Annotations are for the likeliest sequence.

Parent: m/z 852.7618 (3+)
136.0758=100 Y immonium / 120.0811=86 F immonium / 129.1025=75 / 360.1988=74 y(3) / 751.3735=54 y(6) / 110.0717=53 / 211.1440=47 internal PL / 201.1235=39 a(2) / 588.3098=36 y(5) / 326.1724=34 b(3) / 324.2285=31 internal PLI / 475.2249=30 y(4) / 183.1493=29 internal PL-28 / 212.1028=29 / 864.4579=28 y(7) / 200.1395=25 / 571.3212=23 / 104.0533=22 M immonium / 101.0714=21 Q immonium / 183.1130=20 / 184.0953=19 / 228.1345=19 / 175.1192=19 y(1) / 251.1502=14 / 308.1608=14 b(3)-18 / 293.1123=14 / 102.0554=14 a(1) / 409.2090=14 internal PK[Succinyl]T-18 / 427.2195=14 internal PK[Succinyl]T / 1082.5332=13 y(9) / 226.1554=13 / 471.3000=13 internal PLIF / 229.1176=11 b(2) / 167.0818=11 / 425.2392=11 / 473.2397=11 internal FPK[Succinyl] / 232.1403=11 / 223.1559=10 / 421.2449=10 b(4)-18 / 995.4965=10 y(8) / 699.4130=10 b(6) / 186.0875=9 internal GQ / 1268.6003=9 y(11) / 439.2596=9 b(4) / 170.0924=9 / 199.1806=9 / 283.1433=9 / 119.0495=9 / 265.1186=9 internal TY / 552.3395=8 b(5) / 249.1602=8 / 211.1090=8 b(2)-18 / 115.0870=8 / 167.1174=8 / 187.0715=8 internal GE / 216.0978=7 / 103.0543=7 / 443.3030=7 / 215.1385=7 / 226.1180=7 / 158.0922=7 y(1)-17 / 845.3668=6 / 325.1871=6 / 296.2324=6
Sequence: EVPLIFPK[Succinyl]TYGESMLYLDGQR [near certain]
Molecular formula: C117H178N26O36S | Theoretical neutral mass: 2555.2618 Da | Precursor error: +0.7 ppm | Matched intensity: 65% | Cleavages seen: 14 of 20 | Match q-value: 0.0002

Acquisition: Derived from Mus musculus. The study asks how lysine succinylation of brain proteins changes after intracerebral hemorrhage in mice. Hemorrhage was induced by collagenase injection into the left striatum, with saline-injected sham controls. Brain tissue was taken 3 days later for label-free quantitative succinylproteomics, with three biological replicates per group. Sample details: strain: C57BL/6; material: brain tissue; treatment: sham (saline injection); time: 3 days after surgery; extract: succinyllysine-enriched peptides. The proteins had been digested by trypsin. Setup: Q Exactive HF, HCD.